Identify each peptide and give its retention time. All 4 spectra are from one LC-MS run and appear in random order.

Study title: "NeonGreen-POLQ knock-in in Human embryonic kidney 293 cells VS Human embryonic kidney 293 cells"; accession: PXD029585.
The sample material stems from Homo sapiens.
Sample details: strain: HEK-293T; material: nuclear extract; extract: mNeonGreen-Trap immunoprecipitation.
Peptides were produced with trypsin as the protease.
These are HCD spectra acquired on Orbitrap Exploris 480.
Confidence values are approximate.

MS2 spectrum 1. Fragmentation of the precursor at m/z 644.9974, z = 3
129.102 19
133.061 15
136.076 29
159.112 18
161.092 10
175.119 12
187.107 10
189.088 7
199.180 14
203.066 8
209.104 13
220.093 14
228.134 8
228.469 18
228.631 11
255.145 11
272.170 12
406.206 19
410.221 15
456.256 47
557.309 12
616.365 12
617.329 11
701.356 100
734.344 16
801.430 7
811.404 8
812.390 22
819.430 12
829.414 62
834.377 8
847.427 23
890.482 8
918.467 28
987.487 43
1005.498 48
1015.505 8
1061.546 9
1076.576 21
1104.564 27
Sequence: ADVERYIASVQGSTPSPR (very strong, 99%)
Annotated peaks: immonium Y 136.076 | internal SV-CO 159.112 | internal ST-CO 161.092 | y_1 175.119 | internal SV 187.107 | internal ST 189.088 | internal VQ 228.134 | y_4++ 228.631 | y_2-NH3 255.145 | y_2 272.170 | y_8-H2O++ 406.206 | y_4 456.256 | y_5 557.309 | y_7 701.356 | b_6 734.344 | y_8-H2O 811.404 | y_8-NH3 812.390 | a_7 819.430 | y_8 829.414 | b_7 847.427 | b_8 918.467 | b_9-H2O 987.487 | b_9 1005.498 | y_10 1015.505 | a_10 1076.576 | b_10 1104.564
RT (min): 54.6

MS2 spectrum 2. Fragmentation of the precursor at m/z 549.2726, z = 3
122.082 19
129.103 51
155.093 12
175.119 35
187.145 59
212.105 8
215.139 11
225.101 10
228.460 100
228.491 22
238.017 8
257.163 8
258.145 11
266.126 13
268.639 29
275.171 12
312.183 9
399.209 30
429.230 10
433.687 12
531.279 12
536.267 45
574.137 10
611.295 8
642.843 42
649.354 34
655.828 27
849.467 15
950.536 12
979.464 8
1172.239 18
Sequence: HQEATETSLLHSHR (very strong, 99%)
Annotated peaks: y_1 175.119 | b_2 266.126 | y_4++ 268.639 | y_2 312.183 | y_3 399.209 | b_8-H2O++ 433.687 | y_9-H2O++ 531.279 | y_4 536.267 | y_5 649.354 | y_7 849.467 | y_8 950.536 | b_9-H2O 979.464
RT (min): 22.1

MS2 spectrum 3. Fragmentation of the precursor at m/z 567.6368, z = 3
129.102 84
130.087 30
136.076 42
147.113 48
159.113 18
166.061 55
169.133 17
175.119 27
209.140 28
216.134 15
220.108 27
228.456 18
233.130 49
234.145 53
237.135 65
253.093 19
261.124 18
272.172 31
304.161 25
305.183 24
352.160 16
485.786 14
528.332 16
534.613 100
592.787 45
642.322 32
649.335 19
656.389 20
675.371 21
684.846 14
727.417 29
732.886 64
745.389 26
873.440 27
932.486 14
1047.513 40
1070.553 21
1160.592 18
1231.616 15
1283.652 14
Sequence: VHDLALRADYEIASK (very strong, 99%)
Annotated peaks: y_1-H2O 129.102 | y_1-NH3 130.087 | immonium Y 136.076 | y_1 147.113 | a_2 209.140 | y_2-H2O 216.134 | b_4++ 233.130 | y_2 234.145 | b_2 237.135 | y_3 305.183 | b_3 352.160 | y_14+++ 534.613 | b_11++ 642.322 | y_12++ 675.371 | y_13++ 732.886 | b_11 1283.652
RT (min): 44.3

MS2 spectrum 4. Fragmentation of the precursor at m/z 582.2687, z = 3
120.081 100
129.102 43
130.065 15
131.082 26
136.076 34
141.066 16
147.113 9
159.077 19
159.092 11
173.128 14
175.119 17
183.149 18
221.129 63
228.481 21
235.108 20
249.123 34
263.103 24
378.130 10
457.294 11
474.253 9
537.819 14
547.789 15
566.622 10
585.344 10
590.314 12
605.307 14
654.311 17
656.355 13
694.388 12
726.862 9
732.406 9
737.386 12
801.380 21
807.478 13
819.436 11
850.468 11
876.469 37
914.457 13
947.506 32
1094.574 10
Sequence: GTDDFDFAGSFQGPRK (very strong, 99%)
Annotated peaks: immonium F 120.081 | y_1-H2O 129.102 | a_2 131.082 | b_2-H2O 141.066 | y_1 147.113 | b_2 159.077 | internal SF 235.108 | internal DF 263.103 | internal DDF 378.130 | y_4 457.294 | y_9++ 474.253 | y_10++ 547.789 | y_5 585.344 | y_11++ 605.307 | y_6 732.406 | y_7 819.436 | y_8 876.469 | y_9 947.506 | y_10 1094.574
RT (min): 57.9